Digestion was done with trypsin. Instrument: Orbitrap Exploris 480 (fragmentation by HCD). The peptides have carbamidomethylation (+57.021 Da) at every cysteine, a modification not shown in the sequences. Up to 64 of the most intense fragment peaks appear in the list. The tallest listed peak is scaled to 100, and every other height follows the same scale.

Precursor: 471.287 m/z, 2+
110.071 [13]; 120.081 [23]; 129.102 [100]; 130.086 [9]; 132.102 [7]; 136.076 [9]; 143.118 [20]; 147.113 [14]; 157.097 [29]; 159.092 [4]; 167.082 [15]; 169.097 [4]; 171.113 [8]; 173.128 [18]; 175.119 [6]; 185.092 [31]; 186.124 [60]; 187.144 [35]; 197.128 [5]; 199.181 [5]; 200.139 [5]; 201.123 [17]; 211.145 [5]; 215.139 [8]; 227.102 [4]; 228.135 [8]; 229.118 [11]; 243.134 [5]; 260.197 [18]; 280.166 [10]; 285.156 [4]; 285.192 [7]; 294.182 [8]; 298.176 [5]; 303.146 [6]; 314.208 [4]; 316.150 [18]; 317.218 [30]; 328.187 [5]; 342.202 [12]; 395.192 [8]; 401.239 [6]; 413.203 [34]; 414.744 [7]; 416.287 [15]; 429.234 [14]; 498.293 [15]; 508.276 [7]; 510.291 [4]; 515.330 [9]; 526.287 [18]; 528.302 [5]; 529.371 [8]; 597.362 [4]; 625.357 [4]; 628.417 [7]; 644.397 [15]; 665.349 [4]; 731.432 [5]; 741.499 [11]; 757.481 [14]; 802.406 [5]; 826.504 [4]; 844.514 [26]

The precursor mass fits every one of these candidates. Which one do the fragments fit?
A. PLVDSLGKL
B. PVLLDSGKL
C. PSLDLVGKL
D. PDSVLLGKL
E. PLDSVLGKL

C
The b and y ions that match come to 7 for A, 6 for B, 13 for C, 5 for D and 9 for E.

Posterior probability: 0.99
Annotation:
413.203,b4
185.092,b2
317.218,y3
157.097,a2
844.514,y8
260.197,y2
316.150,int. SLD
526.287,b5
416.287,y4
498.293,a5
644.397,y6
167.082,b2-H2O
429.234,int. SLDL
757.481,y7
342.202,int. LDL
280.166,b3-H2O
395.192,b4-H2O
529.371,y5
132.102,y1
285.192,int. VGK
508.276,b5-H2O
298.176,b3
328.187,int. DLV
597.362,a6
826.504,y8-H2O
625.357,b6